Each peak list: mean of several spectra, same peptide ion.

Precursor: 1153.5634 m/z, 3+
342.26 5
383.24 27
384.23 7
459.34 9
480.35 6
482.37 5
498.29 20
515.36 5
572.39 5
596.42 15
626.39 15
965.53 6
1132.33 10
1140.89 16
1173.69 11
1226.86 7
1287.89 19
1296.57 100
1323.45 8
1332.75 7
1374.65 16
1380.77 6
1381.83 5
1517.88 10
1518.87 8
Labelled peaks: 459.34 y4; 1332.75 y13; 1518.87 y15; 1140.89 y22^2; 1296.57 y25^2; 1374.65 y27^2; 342.26 y3-H2O; 1132.33 y22-H2O^2; 1287.89 y25-H2O^2; 596.42 y5 or b7
Proposed peptide: GGVPGLDDGVPVDLGTC[+57.0215]FLAGESAGGN[+0.9840]IVHHVANR
Chance of being right: 30%
Also possible: GGVPGLDDGVPVDLGTC[+57.0215]FLAGESAGGNIVHHVAN[+0.9840]R (confidence 25%)
Too few site-determining ions to place the modification firmly.

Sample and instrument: Origin (species): Zea mays. How were the ions fragmented? By HCD. Low-resolution MS/MS; allow 0.5 m/z on fragment masses.